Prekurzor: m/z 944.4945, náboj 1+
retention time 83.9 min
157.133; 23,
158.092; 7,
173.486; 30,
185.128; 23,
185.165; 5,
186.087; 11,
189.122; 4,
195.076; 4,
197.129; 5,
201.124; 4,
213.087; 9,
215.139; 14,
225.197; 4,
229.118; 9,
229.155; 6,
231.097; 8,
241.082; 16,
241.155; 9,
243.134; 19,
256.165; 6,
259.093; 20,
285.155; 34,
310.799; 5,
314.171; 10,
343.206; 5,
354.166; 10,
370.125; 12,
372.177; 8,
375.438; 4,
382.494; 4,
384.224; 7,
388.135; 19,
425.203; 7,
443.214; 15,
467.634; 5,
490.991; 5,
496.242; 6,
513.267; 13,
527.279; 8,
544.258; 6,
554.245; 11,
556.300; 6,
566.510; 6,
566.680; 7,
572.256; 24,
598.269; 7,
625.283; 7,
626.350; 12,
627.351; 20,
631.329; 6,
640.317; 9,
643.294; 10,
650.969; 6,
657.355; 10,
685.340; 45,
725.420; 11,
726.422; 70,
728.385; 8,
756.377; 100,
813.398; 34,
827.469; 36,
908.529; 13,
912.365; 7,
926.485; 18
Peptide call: ALEEELAGL (prob. 0.99)
Chemical formula: C41H69N9O16
Share of listed intensity explained: 42%
From protein: Structural maintenance of chromosomes protein 2 (SMC2, O95347)
Taxon: Homo sapiens
Neutral mass: 943.487 Da
Ions assigned: a(2) 157.133; b(2) 185.128; y(2) 189.122; b(3) 314.171; internal-LEE-H2O 354.166; internal-EEE-H2O 370.125; internal-LEE 372.177; internal-EEE 388.135; b(4)-H2O 425.203; b(4) 443.214; a(5) 544.258; b(5)-H2O 554.245; b(5) 572.256; y(6) 631.329; b(6) 685.340; a(7) 728.385; b(7) 756.377; b(8) 813.398; p-H2O 926.485

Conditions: The sample material stems from Homo sapiens. Experimental condition: run type: fraction series; strain: SK-N-MC expressing HLA-A*02:01; material: cells; health: Ewing sarcoma; treatment: untreated; extract: HLA class I peptides (bb7.2 immunoprecipitation); fraction: 5. Which protease was used? None; the peptides were measured undigested. The instrument used was Orbitrap Fusion.